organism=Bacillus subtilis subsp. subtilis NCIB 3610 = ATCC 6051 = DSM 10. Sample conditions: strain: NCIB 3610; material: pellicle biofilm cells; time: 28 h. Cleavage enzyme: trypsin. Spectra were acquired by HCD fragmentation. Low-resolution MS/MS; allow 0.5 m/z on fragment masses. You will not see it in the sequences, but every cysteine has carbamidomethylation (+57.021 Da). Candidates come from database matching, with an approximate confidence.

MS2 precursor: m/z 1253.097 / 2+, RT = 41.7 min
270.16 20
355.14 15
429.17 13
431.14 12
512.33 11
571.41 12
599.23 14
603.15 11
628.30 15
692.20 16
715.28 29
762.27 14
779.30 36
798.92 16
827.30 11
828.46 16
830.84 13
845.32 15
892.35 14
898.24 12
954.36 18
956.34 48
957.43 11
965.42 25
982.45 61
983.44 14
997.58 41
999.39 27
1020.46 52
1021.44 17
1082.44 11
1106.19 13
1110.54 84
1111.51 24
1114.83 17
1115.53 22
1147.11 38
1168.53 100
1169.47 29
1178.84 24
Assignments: 431.14: y3; 692.20: y6; 779.30: y7; 892.35: y8; 1020.46: y9; 830.84: y14^2; 997.58: y17^2; 1147.11: y20^2; 270.16: b3; 512.33: b5; 845.32: b8; 982.45: b9; 1110.54: b10; 827.30: b8-18; 965.42: b9-17; 355.14: a4; 1082.44: a10; 762.27: y7-17 or y13^2; 983.44: b9+i; 1021.44: y9+i; 1111.51: b10+i
Putative peptide: LVGLEGFEHQYPDQLSGGM(+15.99)QQR
Probability correct: 99%
PTMs: oxidation on M19 | Molecular formula: C108H165N31O36S | Calculated mass: 2504.1754 Da | Share of listed intensity explained: 55% | Protein match: Glycine betaine transport ATP-binding protein OpuAA (opuAA, P46920) | Taxon: Bacillus subtilis